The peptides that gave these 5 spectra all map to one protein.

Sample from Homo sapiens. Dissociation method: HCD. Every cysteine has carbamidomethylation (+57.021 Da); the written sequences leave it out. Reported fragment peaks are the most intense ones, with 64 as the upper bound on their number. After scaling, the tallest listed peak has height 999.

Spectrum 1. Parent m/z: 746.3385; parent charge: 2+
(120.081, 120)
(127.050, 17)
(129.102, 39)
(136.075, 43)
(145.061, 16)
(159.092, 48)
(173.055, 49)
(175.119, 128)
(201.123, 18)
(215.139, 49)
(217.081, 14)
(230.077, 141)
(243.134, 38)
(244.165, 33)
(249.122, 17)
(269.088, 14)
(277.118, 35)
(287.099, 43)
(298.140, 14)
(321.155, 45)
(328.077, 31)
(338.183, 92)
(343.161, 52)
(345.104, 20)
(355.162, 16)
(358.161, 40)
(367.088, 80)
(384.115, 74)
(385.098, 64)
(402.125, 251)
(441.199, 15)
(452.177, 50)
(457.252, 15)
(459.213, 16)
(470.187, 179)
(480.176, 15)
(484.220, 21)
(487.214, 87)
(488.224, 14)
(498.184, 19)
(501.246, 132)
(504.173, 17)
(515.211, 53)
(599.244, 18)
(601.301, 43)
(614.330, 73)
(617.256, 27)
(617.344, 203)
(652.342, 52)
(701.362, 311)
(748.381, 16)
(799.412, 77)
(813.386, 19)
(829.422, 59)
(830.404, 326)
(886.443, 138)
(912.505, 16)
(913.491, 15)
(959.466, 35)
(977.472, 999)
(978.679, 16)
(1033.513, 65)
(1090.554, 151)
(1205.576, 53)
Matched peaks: 175.119 = y1 +R, 338.183 = y2 +Y, 501.246 = y3 +Y, 614.330 = y4 +L, 701.362 = y5 +S, 830.404 = y6 +E, 977.472 = y7 +F, 1090.554 = y8 +I, 1205.576 = y9 +D, 173.055 = b2 +GD, 287.099 = b3 +N, 402.125 = b4 +D, 515.211 = b5 +I, 321.155 = y2-NH3, 484.220 = y3-NH3, 959.466 = y7-H2O, 269.088 = b3-H2O, 384.115 = b4-H2O, 385.098 = b4-NH3, 498.184 = b5-NH3, 145.061 = a2, 487.214 = a5, 201.123 = internal-SL, 217.081 = internal-ES, 230.077 = internal-DN, 249.122 = internal-FE-CO, 277.118 = internal-FE, 343.161 = internal-NDI, 345.104 = internal-DND, 120.081 = imm F, 136.075 = imm Y
Leading candidate: GDNDIFESLYYR
ID confidence: 0.99
Alternatives: -

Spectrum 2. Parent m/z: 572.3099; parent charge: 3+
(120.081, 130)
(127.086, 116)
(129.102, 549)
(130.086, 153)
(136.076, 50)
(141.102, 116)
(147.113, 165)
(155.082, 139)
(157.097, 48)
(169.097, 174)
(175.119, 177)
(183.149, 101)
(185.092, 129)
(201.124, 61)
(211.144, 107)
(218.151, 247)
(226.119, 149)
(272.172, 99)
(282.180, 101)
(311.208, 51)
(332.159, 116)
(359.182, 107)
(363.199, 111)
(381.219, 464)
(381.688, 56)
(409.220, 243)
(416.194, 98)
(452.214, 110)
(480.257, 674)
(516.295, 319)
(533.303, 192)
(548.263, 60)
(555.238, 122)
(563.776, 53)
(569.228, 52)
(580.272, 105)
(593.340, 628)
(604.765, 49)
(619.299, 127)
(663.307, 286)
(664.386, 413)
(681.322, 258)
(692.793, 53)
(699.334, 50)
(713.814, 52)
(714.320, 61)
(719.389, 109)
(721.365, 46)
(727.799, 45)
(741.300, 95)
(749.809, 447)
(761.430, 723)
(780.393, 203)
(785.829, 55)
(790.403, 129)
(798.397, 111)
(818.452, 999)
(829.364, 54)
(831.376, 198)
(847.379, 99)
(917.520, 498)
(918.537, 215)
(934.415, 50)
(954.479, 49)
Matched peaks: 175.119 = y1 +R, 409.220 = y3 +AY, 480.257 = y4 +A, 593.340 = y5 +L, 761.430 = y7 +PA, 381.219 = y7(2+), 818.452 = y8 +G, 917.520 = y9 +V, 699.334 = b6, 798.397 = b7 +V, 169.097 = b3-H2O(2+), 452.214 = b4-H2O, 580.272 = b5-H2O, 681.322 = b6-H2O, 780.393 = b7-H2O, 127.086 = internal-GP-CO, 129.102 = internal-VG-CO, 155.082 = internal-GP, 157.097 = internal-VG, 201.124 = internal-TV, 226.119 = internal-GPA, 282.180 = internal-PAL, 136.076 = imm Y
Leading candidate: EPKDQTVVGPALAAYR
ID confidence: 0.99
Alternatives: -

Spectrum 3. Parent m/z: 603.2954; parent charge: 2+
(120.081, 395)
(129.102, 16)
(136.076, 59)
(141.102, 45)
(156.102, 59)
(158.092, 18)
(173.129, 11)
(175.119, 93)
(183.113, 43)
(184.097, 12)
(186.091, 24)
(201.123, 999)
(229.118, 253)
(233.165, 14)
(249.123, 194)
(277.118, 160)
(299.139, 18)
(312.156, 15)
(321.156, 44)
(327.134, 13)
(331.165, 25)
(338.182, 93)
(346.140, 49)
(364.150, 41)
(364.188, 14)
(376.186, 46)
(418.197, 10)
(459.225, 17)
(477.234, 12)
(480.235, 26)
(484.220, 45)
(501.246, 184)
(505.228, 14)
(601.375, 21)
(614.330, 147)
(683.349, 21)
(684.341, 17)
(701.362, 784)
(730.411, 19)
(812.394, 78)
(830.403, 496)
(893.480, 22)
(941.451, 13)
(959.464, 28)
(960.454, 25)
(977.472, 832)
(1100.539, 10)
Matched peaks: 175.119 = y1 +R, 338.182 = y2 +Y, 501.246 = y3 +Y, 614.330 = y4 +L, 701.362 = y5 +S, 830.403 = y6 +E, 977.472 = y7 +F, 229.118 = b2 +DI, 376.186 = b3 +F, 505.228 = b4 +E, 158.092 = y1-NH3, 321.156 = y2-NH3, 484.220 = y3-NH3, 683.349 = y5-H2O, 684.341 = y5-NH3, 812.394 = y6-H2O, 959.464 = y7-H2O, 960.454 = y7-NH3, 480.235 = y7-H2O(2+), 201.123 = a2, 477.234 = a4, 249.123 = internal-FE-CO, 277.118 = internal-FE, 299.139 = internal-YY-CO, 327.134 = internal-YY, 346.140 = internal-FES-H2O, 364.150 = internal-FES, 364.188 = internal-SLY, 120.081 = imm F, 136.076 = imm Y
Leading candidate: DIFESLYYR
ID confidence: 0.99
Alternatives: -

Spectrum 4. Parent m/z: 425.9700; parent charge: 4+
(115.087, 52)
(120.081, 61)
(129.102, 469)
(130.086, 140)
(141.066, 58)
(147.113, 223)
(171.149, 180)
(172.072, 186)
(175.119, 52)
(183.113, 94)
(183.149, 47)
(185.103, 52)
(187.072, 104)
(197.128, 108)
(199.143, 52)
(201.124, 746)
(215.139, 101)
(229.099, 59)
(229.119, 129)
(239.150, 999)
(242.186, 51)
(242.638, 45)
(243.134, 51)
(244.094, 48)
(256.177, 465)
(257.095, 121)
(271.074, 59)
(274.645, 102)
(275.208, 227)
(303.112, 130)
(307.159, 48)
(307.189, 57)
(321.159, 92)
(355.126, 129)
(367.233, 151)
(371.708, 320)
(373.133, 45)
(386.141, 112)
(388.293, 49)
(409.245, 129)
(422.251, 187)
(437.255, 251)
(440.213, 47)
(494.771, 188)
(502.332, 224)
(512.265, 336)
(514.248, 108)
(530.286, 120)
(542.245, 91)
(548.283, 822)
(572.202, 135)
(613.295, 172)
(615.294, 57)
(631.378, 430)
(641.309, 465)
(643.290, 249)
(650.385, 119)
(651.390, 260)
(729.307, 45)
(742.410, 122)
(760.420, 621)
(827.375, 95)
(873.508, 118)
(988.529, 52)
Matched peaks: 147.113 = y1 +K, 275.208 = y2 +K, 388.293 = y3 +I, 502.332 = y4 +N, 631.378 = y5 +E, 760.420 = y6 +E, 873.508 = y7 +L, 437.255 = y7(2+), 988.529 = y8 +D, 494.771 = y8(2+), 530.286 = y9(2+) +A, 256.177 = b2 +VR, 129.102 = y1-H2O, 130.086 = y1-NH3, 307.189 = y5-H2O(2+), 742.410 = y6-H2O, 371.708 = y6-H2O(2+), 239.150 = b2-NH3, 120.081 = b2-NH3(2+), 187.072 = internal-AD, 201.124 = internal-DL-CO, 215.139 = internal-LE-CO, 229.119 = internal-DL, 242.186 = internal-IK, 243.134 = internal-LE, 244.094 = internal-EN, 355.126 = internal-EEN-H2O, 373.133 = internal-EEN
Leading candidate: VRPCEADLEENIKK
ID confidence: 0.99
Alternatives: -

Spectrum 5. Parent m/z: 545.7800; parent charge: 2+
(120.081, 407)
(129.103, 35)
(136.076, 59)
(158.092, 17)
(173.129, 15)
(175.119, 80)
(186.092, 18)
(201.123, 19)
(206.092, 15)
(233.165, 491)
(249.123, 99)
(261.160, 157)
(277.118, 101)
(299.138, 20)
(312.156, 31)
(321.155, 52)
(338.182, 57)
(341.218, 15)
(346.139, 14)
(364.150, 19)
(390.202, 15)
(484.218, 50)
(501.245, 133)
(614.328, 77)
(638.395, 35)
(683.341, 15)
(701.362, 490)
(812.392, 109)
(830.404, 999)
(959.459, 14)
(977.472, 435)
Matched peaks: 175.119 = y1 +R, 338.182 = y2 +Y, 501.245 = y3 +Y, 614.328 = y4 +L, 701.362 = y5 +S, 830.404 = y6 +E, 977.472 = y7 +F, 261.160 = b2 +IF, 390.202 = b3 +E, 158.092 = y1-NH3, 321.155 = y2-NH3, 484.218 = y3-NH3, 812.392 = y6-H2O, 959.459 = y7-H2O, 233.165 = a2, 173.129 = internal-SL-CO, 201.123 = internal-SL, 249.123 = internal-FE-CO, 277.118 = internal-FE, 346.139 = internal-FES-H2O, 364.150 = internal-FES, 120.081 = imm F, 136.076 = imm Y
Leading candidate: IFESLYYR
ID confidence: 0.99
Alternatives: -

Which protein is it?
CCN family member 2 (CCN2, P29279).

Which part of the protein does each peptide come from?
EPKDQTVVGPALAAYR (168-183), VRPCEADLEENIKK (239-252), GDNDIFESLYYR (331-342), DIFESLYYR (334-342), IFESLYYR (335-342).

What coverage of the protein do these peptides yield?
Coverage by residue: 42 of 349 (12%).